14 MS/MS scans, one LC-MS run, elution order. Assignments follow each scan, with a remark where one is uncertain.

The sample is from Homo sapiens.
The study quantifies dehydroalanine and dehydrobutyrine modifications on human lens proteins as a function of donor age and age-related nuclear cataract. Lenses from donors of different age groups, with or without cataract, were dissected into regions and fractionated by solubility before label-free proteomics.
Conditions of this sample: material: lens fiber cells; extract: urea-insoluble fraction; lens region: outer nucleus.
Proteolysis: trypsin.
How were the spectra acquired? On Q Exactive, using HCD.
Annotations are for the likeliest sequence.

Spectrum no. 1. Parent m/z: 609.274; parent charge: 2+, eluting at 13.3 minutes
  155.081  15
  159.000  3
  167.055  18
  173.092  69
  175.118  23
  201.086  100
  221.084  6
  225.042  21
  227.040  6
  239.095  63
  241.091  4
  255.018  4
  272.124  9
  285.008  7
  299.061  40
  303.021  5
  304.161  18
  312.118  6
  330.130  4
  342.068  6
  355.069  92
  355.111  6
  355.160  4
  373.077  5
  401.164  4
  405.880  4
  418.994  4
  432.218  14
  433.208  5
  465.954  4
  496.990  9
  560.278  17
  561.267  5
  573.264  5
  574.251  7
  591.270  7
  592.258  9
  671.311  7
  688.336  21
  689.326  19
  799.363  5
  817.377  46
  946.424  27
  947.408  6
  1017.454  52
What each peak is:
b2 201.086
a2 173.092
y8 1017.454
y6 817.377
y7 946.424
y1 175.118
y5 688.336
y2 304.161
y4 560.278
y3 432.218
b3 272.124
y5-NH3 671.311
internal-EAE-H2O 312.118
y6-H2O 799.363
b4 401.164
internal-EAE 330.130
Sequence: AEAEQ[Deamidated]QQQER
Assignment confidence: 85%
Could also be: AEAEQQ[Deamidated]QQER [10%]
Formula: C47H76N16O22; Protein: Phakinin (BFSP2, Q13515); Location: 379-388; Neutral mass: 1216.533 Da; Residues whose order the peaks leave open: A1-E2

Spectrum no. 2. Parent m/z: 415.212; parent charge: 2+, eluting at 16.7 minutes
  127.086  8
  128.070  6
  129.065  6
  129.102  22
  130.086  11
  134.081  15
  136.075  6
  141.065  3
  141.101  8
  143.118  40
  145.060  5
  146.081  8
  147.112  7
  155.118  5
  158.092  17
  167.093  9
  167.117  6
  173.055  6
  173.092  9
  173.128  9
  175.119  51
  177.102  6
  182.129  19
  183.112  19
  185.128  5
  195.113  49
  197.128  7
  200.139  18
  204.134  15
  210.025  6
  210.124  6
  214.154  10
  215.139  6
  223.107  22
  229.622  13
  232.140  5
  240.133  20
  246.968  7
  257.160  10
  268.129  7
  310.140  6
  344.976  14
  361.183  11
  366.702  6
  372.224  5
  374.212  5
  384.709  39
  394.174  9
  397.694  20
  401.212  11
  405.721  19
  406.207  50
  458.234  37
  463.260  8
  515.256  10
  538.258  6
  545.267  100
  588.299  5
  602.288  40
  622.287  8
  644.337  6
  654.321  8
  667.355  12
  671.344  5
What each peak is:
y5 545.267
y1 175.119
precursor-H2O++ 406.207
y4 458.234
a1 158.092
y4++ 229.622
y3 401.212
a2 257.160
b2-NH3 268.129
y6 644.337
Sequence: [Carbamidomethyl]-QVSGPER
Assignment confidence: 35%
Could also be: QVSGPE[Carbamidomethyl]R [35%]; something unlisted [30%]
Neutral mass: 828.409 Da

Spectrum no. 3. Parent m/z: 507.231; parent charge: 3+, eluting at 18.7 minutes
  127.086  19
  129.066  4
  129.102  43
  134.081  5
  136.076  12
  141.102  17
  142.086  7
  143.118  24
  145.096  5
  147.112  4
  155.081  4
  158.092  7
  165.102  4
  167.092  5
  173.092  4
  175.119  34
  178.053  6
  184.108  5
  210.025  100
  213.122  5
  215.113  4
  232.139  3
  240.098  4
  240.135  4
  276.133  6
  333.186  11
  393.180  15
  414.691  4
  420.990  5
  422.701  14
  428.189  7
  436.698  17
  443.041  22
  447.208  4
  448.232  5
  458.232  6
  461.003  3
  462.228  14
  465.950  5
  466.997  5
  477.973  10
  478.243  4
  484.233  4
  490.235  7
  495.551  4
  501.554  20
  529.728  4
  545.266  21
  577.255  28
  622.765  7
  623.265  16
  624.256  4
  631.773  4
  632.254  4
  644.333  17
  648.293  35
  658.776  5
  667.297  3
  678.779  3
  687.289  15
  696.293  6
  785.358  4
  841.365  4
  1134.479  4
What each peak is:
y6 648.293
y1 175.119
y5 577.255
precursor-NH3+++ 501.554
b6++ 436.698
y10-NH3++ 623.265
y11-H2O++ 687.289
y7++ 393.180
y4 462.228
imm. Y 136.076
y3 333.186
y10-H2O++ 622.765
b6-NH3++ 428.189
y1-NH3 158.092
y11++ 696.293
y7 785.358
y10++ 631.773
b2-H2O 240.135
y9 1134.479
b8++ 529.728
Sequence: KEQYE[Carbamidomethyl]HADEASR
Assignment confidence: 70%
Could also be: something unlisted [30%]
Neutral mass: 1518.671 Da

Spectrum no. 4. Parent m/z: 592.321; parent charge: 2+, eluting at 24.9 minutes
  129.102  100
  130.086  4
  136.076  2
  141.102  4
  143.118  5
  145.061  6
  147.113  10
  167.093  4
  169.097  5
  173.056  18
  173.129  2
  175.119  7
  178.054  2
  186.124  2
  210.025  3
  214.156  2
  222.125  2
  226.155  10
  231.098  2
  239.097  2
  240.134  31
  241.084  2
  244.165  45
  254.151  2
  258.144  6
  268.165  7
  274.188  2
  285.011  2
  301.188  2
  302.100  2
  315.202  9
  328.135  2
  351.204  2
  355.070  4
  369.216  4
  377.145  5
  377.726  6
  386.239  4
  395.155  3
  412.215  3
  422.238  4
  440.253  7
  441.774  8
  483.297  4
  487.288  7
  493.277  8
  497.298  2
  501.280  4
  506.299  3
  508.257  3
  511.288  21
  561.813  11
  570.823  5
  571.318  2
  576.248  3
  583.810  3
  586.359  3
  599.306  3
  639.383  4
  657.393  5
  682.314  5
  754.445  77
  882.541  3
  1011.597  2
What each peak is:
y1-H2O 129.102
y8 754.445
y2 244.165
internal-AAP 240.134
internal-PAVTAA 511.288
b1 173.056
y2-H2O 226.155
y1 147.113
y3 315.202
y9++ 441.774
y5 487.288
internal-PAV 268.165
internal-PAVTA 440.253
a1 145.061
internal-EK 258.144
y8++ 377.726
internal-PA 169.097
y7 657.393
internal-PA-CO 141.102
y4 386.239
y4-NH3 369.216
y1-NH3 130.086
y7-H2O 639.383
y6 586.359
y9 882.541
y10++ 506.299
precursor-NH3++ 583.810
b2 302.100
Sequence: [Carbamyl]-EEKPAVTAAPK
Assignment confidence: 90%
Could also be: none close
Formula: C51H86N14O18; Protein: Alpha-crystallin B chain (CRYAB, P02511); Location: 164-174; Neutral mass: 1182.627 Da; Residues whose order the peaks leave open: none

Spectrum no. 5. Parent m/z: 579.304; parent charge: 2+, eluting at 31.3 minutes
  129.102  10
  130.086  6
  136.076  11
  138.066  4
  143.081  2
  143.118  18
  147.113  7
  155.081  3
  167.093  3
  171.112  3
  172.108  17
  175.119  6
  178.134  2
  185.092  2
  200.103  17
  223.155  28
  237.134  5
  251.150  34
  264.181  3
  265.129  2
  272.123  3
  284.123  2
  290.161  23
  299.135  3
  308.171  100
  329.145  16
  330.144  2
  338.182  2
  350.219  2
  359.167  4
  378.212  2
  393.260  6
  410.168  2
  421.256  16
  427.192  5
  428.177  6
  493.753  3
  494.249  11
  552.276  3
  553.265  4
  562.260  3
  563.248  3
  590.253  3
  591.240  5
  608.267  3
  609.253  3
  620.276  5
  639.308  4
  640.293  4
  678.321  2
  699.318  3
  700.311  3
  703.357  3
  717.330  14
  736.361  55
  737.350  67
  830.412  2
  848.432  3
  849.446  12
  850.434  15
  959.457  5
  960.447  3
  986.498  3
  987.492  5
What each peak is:
b3 308.171
y7 737.350
internal-HL 251.150
internal-HL-CO 223.155
b3-H2O 290.161
a2 143.118
b4 421.256
y8 850.434
imm. Y 136.076
y9++ 494.249
y1-H2O 129.102
y1 147.113
y1-NH3 130.086
internal-PSGGQ[Deamidated] 428.177
a4 393.260
internal-PSGGQ[Deamidated]Y 591.240
internal-VH 237.134
y9 987.492
y6 640.293
y5 553.265
b2 171.112
b9 848.432
internal-PSGG 299.135
b9-H2O 830.412
internal-PS 185.092
internal-VHL 350.219
Sequence: AVHLPSGGQ[Deamidated]YK
Assignment confidence: 90%
Could also be: none close
Formula: C52H80N14O16; Protein: Gamma-crystallin S (CRYGS, P22914); Location: 85-95; Neutral mass: 1156.593 Da; Residues whose order the peaks leave open: A1-V2, G7-Q9

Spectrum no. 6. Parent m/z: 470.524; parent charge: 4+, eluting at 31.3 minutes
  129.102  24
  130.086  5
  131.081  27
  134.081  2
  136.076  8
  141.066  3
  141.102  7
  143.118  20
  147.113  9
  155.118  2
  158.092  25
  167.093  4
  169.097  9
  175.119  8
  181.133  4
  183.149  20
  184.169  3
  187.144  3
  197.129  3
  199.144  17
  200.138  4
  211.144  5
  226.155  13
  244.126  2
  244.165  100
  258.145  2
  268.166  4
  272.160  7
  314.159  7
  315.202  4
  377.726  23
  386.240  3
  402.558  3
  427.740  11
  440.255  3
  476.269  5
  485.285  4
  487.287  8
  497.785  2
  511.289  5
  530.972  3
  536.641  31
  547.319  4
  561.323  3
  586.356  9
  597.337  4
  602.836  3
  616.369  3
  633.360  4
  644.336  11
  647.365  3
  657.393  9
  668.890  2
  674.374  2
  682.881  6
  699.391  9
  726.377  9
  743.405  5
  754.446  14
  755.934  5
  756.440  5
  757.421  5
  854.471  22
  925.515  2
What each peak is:
y2 244.165
y15+++ 536.641
a1 131.081
y1-H2O 129.102
y8++ 377.726
internal-IP-CO 183.149
y8 754.446
y2-H2O 226.155
internal-PA 169.097
y7 657.393
y1 147.113
y13++ 699.391
y6 586.356
internal-PITREE 726.377
y5 487.287
internal-PA-CO 141.102
b2 272.160
internal-PAVTAA 511.289
y1-NH3 130.086
internal-IP 211.144
y14++ iso1 756.440
y14++ 755.934
y3 315.202
internal-PAV 268.166
internal-PITRE 597.337
y4 386.240
b10-H2O++ 602.836
b11++ 647.365
internal-EK 258.145
y10-NH3++ 497.785
Sequence: [Carbamidomethyl]-TIPITREEKPAVTAAPK
Assignment confidence: 70%
Could also be: something unlisted [30%]
Neutral mass: 1878.067 Da

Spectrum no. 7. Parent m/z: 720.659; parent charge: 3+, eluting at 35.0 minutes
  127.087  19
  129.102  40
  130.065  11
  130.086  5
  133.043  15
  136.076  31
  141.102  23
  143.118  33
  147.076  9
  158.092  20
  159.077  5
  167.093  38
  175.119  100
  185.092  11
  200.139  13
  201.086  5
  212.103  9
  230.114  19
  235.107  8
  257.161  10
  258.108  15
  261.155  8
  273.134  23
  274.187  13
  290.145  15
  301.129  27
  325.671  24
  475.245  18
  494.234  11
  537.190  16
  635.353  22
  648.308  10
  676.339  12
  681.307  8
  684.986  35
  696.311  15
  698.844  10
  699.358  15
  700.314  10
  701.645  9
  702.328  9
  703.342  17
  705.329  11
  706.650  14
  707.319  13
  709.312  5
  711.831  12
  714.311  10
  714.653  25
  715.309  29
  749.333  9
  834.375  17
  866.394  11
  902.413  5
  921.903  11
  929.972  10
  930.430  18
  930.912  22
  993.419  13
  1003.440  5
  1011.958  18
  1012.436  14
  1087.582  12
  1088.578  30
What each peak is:
y1 175.119
imm. Y 136.076
b2 301.129
precursor-H2O+++ 714.653
a2 273.134
y5 635.353
y1-NH3 158.092
y15++ 930.430
y16++ 1011.958
b8++ 537.190
imm. C(cam) 133.043
b16++ 993.419
y9 1087.582
y15-NH3++ 921.903
y11++ 698.844
y16-NH3++ 1003.440
Sequence: HYEC[Carbamidomethyl]SSDH[Carbamidomethyl]PNLQPYLSR
Assignment confidence: 30%
Could also be: HYEC[Carbamidomethyl]SSD[Carbamidomethyl]HPNLQPYLSR [5%]; something unlisted [65%]
Neutral mass: 2158.955 Da

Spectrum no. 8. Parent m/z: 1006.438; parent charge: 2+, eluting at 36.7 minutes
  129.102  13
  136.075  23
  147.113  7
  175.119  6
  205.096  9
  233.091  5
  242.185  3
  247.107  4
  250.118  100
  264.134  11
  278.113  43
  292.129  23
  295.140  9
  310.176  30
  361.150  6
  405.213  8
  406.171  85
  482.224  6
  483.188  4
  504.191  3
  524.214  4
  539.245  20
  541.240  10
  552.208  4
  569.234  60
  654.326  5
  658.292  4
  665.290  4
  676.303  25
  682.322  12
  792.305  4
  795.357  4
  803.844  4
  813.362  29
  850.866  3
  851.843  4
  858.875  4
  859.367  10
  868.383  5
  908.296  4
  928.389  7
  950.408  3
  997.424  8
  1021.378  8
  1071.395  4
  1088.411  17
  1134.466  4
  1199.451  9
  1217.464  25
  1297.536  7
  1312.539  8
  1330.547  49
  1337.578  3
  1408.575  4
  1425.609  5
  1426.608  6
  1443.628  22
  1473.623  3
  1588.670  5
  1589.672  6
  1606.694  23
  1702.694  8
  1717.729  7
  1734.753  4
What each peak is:
a2 250.118
b3 406.171
b4 569.234
y11 1330.547
b2 278.113
y2 310.176
y7 813.362
y10 1217.464
y6 676.303
internal-YQ 292.129
y13 1606.694
imm. Y 136.075
y12 1443.628
y5 539.245
y9 1088.411
y1-H2O 129.102
b5 682.322
internal-YQ-CO 264.134
a4 541.240
y14-NH3++ 859.367
y10-H2O 1199.451
precursor-H2O++ 997.424
b14 1702.694
y11-H2O 1312.539
internal-QYI 405.213
y14-NH3 1717.729
y8 928.389
y1 147.113
y4 482.224
y12-NH3 1426.608
y13-NH3 1589.672
y13-H2O 1588.670
y12-H2O 1425.609
a5 654.326
y14 1734.753
b4-NH3 552.208
y7-H2O 795.357
y13++ 803.844
b5-NH3 665.290
y6-H2O 658.292
b14++ 851.843
y14-H2O++ 858.875
y9-NH3 1071.395
b11 1473.623
Sequence: [Carbamidomethyl]-GYQYILEC[Carbamidomethyl]DHHGGDYK
Assignment confidence: 70%
Could also be: something unlisted [30%]
Neutral mass: 2010.861 Da

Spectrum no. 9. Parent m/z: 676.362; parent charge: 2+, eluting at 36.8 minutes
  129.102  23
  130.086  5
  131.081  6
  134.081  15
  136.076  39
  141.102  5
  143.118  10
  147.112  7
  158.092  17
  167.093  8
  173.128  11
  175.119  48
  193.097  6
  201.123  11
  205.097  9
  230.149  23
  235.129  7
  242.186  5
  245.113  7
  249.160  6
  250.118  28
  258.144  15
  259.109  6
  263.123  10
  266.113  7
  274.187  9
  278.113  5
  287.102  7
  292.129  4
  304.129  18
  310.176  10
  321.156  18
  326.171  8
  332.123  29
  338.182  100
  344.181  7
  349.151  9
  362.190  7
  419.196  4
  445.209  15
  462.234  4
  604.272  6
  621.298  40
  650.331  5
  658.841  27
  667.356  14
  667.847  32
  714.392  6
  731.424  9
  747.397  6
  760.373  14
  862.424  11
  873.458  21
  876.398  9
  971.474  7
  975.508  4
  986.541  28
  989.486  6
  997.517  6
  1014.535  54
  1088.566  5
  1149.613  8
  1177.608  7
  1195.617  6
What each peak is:
y2 338.182
b8 1014.535
y1 175.119
y5 621.298
imm. Y 136.076
precursor-NH3++ 667.847
b2-NH3 332.123
y8-NH3 986.541
y7-NH3 873.458
a2 321.156
a1 158.092
b3-NH3 445.209
y6-NH3 760.373
precursor-H2O++ 667.356
b2 349.151
b5 731.424
y9-NH3 1149.613
b9 1177.608
b5-NH3 714.392
y5-NH3 604.272
b8-NH3 997.517
b3 462.234
Sequence: [Carbamidomethyl]-QYLLRPGEYR
Assignment confidence: 65%
Could also be: something unlisted [35%]
Neutral mass: 1350.709 Da

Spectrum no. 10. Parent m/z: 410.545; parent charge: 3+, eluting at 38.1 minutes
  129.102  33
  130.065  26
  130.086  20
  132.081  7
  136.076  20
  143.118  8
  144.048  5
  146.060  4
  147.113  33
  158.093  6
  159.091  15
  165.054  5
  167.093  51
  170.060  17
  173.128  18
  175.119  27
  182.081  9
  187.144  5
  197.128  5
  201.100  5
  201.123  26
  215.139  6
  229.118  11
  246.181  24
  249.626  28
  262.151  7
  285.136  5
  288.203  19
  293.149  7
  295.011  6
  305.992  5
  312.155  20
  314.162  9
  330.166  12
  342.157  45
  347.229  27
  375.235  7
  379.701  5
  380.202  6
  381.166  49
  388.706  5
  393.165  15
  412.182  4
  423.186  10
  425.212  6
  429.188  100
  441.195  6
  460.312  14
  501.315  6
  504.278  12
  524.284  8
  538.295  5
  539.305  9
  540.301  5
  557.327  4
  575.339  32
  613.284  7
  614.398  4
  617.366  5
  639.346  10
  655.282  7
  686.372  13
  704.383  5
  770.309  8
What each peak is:
b3 429.188
a1 167.093
b2 342.157
y1-H2O 129.102
y1 147.113
y5 575.339
y3 347.229
internal-TV 201.123
y2 246.181
y1-NH3 130.086
internal-DLT-H2O 312.155
internal-TV-CO 173.128
y4 460.312
y6-H2O 686.372
internal-DLT 330.166
internal-DL 229.118
a2 314.162
b6 770.309
b5 655.282
internal-LT 215.139
y6 704.383
internal-LT-H2O 197.128
internal-LT-CO 187.144
y5-H2O 557.327
Sequence: [Carbamidomethyl]-HFSPEDLTVK
Assignment confidence: 45%
Could also be: H[Carbamidomethyl]FSPEDLTVK [25%]; something unlisted [30%]
Neutral mass: 1228.613 Da

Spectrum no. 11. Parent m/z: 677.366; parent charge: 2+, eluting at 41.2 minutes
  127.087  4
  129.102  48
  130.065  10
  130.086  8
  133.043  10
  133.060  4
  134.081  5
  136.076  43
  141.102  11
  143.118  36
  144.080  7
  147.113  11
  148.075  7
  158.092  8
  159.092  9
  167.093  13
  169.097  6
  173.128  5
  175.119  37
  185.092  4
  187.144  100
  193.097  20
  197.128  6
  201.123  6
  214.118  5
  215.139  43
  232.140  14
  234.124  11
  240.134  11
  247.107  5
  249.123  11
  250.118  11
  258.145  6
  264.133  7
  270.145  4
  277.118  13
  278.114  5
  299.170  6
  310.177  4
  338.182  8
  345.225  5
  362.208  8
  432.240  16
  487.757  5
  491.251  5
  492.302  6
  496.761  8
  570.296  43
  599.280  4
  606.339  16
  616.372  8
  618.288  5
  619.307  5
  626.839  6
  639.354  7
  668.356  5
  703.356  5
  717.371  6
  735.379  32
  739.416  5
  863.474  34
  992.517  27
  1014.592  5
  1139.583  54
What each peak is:
a2 187.144
y9 1139.583
y9++ 570.296
b2 215.139
y1 175.119
y7 863.474
y6 735.379
y8 992.517
y5 606.339
y7++ 432.240
y2 232.140
internal-FE 277.118
internal-EK-H2O 240.134
internal-FE-CO 249.123
b3 362.208
y1-NH3 158.092
y8++ 496.761
b2-H2O 197.128
y6-H2O 717.371
y10++ 626.839
internal-EK 258.145
b4 491.251
y3 345.225
y8-H2O++ 487.757
precursor-H2O++ 668.356
b5++ 310.177
Sequence: TIFEKENFIGR
Assignment confidence: 99%
Could also be: none close
Formula: C62H96N16O18; Protein: Beta-crystallin A3 (CRYBA1, P05813); Location: 127-137; Neutral mass: 1352.717 Da; Residues whose order the peaks leave open: N7-F8

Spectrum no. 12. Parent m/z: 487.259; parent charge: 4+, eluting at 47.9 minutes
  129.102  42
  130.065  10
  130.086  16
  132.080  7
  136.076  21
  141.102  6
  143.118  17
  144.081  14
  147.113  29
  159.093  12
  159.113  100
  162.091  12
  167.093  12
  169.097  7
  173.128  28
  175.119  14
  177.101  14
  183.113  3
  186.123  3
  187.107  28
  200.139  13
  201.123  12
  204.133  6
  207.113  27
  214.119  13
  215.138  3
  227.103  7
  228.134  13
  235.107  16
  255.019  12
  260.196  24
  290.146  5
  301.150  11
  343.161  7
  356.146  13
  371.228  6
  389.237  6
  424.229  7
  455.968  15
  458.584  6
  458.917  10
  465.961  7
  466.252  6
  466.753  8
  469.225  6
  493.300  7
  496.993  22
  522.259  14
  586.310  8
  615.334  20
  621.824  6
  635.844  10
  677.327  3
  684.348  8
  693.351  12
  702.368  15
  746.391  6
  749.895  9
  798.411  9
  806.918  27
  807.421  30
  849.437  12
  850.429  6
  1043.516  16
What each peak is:
y1-H2O 129.102
y13++ iso1 807.421
y1 147.113
y13++ 806.918
a2 207.113
y2 260.196
y5 615.334
y1-NH3 130.086
b2 235.107
y8 1043.516
y6 702.368
y8++ 522.259
internal-PEE 356.146
y11++ 693.351
y7 849.437
internal-SVN 301.150
y10++ 635.844
y12++ 749.895
y13-NH3++ 798.411
y9++ 586.310
y6-H2O 684.348
internal-NLD 343.161
y10+++ 424.229
y3-H2O 371.228
internal-PEEL 469.225
y3 389.237
Sequence: FSVNLDVKH[Carbamidomethyl]FSPEELK
Assignment confidence: 90%
Could also be: none close
Formula: C89H136N22O27; Protein: Alpha-crystallin B chain (CRYAB, P02511); Location: 75-90; Neutral mass: 1945.007 Da; Residues whose order the peaks leave open: F1-S2, P12-E13

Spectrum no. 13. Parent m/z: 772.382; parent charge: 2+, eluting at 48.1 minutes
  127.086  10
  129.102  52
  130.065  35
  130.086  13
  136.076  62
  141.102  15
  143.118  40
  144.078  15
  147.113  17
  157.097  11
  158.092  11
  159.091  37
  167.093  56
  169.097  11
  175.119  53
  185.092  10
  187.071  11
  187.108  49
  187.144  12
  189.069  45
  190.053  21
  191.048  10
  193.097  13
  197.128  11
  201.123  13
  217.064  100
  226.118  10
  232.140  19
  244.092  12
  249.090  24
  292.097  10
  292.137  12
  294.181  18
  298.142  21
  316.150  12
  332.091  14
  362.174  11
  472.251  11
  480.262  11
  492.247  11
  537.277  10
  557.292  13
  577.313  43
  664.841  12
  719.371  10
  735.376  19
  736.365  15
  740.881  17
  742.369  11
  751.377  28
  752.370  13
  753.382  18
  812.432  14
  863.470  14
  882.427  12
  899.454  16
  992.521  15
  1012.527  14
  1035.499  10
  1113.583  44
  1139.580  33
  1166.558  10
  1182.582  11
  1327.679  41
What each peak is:
y1 175.119
y9 1139.580
y6 735.376
y2 232.140
y8 992.521
y7 863.470
y1-NH3 158.092
b1 191.048
b2 292.097
Sequence: [Carbamyl]-M[Oxidation]TIFEKENFIGR
Assignment confidence: 35%
Could also be: something unlisted [65%]
Neutral mass: 1542.749 Da

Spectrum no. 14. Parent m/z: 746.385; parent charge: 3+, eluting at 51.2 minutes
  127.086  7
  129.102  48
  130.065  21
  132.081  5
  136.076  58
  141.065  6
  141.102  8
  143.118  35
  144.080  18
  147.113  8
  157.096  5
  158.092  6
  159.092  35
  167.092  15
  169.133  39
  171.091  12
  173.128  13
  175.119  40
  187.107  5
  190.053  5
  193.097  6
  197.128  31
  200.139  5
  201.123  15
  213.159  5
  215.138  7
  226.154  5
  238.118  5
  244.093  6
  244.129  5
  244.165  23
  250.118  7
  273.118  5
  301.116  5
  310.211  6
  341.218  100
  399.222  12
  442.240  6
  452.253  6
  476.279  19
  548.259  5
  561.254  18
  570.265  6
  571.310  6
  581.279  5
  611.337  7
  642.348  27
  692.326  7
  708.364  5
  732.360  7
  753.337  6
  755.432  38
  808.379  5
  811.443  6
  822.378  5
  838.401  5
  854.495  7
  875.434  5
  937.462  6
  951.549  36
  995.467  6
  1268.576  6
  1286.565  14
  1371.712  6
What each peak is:
y3 341.218
y1-H2O 129.102
internal-PV-CO 169.133
y7 755.432
y9 951.549
imm. W 159.092
internal-PV 197.128
y6 642.348
y2 244.165
y9++ 476.279
b9-H2O++ 561.254
b10 1286.565
y1 147.113
y8 854.495
internal-PVLATE 611.337
b11++ 692.326
y15++ 811.443
internal-PVL 310.211
b9++ 570.265
y5 571.310
b10-H2O 1268.576
y13 1371.712
y4-H2O 452.253
b5 753.337
b7 995.467
internal-VL 213.159
y2-H2O 226.154
b15-H2O++ 875.434
Sequence: DK[Carboxymethyl]QWHLEGSFPVLATEPPK
Assignment confidence: 50%
Could also be: something unlisted [50%]
Neutral mass: 2236.133 Da